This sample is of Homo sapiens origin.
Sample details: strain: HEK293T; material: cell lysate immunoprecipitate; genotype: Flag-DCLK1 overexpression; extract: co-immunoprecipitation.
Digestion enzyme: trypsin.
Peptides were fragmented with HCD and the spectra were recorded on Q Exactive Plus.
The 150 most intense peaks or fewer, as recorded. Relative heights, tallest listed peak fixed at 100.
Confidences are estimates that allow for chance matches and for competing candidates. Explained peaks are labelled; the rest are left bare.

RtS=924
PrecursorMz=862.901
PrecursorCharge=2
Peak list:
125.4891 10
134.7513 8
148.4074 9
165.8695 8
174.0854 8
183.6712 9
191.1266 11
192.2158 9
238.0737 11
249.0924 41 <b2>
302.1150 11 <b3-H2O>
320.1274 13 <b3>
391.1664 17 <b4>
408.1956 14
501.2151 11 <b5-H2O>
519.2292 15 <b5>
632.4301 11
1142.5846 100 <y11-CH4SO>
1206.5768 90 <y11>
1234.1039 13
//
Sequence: M[Oxidation]TAAQPSETTVGNM[Oxidation]VR [90%]
Modified residues: oxidation on M1 and oxidation on M14
Molecular formula: C68H117N21O27S2
Bonds covered: 4 of 15
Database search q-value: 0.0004
Protein's organism: Homo sapiens
Order taken from the database: M1-T2, P6-R16